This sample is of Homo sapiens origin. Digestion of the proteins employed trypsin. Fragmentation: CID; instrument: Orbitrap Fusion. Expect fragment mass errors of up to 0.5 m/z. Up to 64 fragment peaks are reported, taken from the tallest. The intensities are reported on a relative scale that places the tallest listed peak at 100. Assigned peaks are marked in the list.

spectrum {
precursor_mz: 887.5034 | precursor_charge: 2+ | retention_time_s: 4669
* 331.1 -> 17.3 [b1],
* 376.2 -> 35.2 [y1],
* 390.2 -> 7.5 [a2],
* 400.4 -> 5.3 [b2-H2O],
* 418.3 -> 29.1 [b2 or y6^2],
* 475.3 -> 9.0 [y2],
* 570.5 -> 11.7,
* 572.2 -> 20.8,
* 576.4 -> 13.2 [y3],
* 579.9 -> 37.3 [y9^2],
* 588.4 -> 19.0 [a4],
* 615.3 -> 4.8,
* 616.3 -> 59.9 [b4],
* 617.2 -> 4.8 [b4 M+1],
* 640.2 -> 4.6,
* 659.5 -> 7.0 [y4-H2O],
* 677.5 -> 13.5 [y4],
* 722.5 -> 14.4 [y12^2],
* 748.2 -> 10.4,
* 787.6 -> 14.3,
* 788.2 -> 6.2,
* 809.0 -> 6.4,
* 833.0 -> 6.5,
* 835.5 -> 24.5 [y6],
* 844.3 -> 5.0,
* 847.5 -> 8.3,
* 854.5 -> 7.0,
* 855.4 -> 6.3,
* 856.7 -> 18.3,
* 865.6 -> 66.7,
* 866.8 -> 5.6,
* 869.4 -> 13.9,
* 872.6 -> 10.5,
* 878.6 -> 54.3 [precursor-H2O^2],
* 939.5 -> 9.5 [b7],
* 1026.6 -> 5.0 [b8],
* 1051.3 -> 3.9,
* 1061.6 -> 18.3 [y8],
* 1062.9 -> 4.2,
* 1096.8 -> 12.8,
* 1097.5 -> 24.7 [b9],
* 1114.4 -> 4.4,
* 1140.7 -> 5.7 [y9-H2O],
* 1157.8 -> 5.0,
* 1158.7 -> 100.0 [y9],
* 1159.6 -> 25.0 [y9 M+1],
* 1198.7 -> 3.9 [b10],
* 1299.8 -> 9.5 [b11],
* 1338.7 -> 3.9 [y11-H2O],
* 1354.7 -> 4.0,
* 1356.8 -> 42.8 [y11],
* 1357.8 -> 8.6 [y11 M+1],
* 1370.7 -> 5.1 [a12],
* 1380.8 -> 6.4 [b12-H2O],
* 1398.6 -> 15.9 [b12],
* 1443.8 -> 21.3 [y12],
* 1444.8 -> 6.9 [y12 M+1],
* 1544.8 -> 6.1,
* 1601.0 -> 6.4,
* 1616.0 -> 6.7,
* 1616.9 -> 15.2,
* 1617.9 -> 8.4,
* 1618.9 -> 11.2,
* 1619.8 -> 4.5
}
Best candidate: [+229.1629]-TSPTPPESATTVK[+229.1629]
Certainty: 0.99
Modifications: a TMT 6/10/11-plex tag on the N-terminus and a TMT 6/10/11-plex tag on K13
Theoretical neutral mass: 1772.9926 Da
Explained intensity: 67%
Cleavages seen: 10 of 12
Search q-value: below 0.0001
Protein: Cytospin-B (SPECC1, Q5M775)
Protein's organism: Homo sapiens
Order not shown by the fragments: P3-T4, P6-E7